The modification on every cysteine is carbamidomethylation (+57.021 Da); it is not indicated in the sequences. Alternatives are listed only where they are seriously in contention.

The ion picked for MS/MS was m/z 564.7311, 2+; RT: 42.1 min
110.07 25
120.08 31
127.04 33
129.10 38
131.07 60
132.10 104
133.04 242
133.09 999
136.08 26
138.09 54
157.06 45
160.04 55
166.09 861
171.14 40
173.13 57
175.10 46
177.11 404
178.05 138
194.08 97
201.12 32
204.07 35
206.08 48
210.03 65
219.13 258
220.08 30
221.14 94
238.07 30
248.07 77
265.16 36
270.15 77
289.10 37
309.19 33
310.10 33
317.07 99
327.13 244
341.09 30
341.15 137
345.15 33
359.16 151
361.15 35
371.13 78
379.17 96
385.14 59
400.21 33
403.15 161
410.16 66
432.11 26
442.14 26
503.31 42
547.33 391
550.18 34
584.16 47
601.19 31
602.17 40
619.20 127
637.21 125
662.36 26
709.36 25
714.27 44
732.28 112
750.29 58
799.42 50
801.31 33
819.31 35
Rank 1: QCCTSICSL
Confidence: 99%
Other candidates: none in contention
Modified residues: only the fixed ones
Precursor mass error: +5.9 ppm
Intensity explained: 19%
Backbone bonds with an ion: 6 of 8
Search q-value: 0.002
Source protein: Insulin (INS, P01308)
Taxon: Homo sapiens
Neutral mass: 1127.448 Da
Fragment matches:
132.10 → y1
133.04 → immonium C(cam)
201.12 → y2-18
219.13 → y2
289.10 → b2
361.15 → y3-18
379.17 → y3
550.18 → b4
619.20 → b5-18
637.21 → b5
732.28 → b6-18
750.29 → b6

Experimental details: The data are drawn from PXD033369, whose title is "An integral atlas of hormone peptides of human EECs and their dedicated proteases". The sample analysed here came from Homo sapiens. Recorded for this sample: genotype: CPE knockout. These are peptides measured without any protease digest. The instrument in this experiment was Orbitrap Exploris 480.